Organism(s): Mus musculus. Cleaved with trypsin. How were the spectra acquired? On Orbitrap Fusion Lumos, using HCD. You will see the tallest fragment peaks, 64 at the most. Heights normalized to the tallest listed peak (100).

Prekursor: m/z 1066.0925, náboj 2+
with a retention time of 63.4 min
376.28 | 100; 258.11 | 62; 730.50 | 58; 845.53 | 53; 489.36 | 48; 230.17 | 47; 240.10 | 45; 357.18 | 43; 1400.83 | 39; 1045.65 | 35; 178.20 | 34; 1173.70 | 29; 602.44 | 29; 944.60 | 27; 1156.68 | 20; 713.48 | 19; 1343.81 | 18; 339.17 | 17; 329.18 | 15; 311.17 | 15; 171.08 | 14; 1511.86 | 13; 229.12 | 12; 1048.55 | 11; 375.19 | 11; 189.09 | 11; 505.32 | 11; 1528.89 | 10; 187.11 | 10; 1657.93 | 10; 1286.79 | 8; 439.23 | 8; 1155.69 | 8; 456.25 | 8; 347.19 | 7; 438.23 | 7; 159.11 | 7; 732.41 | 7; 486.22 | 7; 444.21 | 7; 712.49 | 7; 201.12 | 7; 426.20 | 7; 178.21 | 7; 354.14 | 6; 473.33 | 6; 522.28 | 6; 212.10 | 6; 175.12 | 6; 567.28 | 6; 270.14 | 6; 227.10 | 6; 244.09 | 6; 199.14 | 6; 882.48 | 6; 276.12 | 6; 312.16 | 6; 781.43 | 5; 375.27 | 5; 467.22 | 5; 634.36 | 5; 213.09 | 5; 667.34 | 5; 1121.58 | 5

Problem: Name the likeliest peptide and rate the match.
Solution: STSVVEQGGIQTVDQLIK(tmt), probability 99%

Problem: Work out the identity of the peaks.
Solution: 376.28 y(1); 489.36 y(2); 602.44 y(3); 730.50 y(4); 845.53 y(5); 944.60 y(6); 1045.65 y(7); 1173.70 y(8); 1286.79 y(9); 1343.81 y(10); 1400.83 y(11); 1528.89 y(12); 1657.93 y(13); 189.09 b(2); 276.12 b(3); 375.19 b(4); 712.49 y(4)-H2O; 713.48 y(4)-NH3; 1155.69 y(8)-H2O; 1156.68 y(8)-NH3; 1511.86 y(12)-NH3; 171.08 b(2)-H2O; 258.11 b(3)-H2O; 357.18 b(4)-H2O; 456.25 b(5)-H2O; 347.19 a(4); 159.11 SV-CO internal; 187.11 SV internal; 199.14 VV internal; 201.12 TV internal; 229.12 VE internal; 244.09 DQ internal; 311.17 QTV-H2O internal; 329.18 QTV internal; 444.21 QTVD internal; 230.17 tag ion

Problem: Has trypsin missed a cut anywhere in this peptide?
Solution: It has none.

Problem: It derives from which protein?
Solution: Programmed cell death 6-interacting protein (Pdcd6ip, Q9WU78), residues 421 to 438.

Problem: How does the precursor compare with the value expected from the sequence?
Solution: Calculation gives m/z 1066.0940, hence an error of -1.4 ppm.

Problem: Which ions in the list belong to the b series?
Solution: b2, b3 and b4.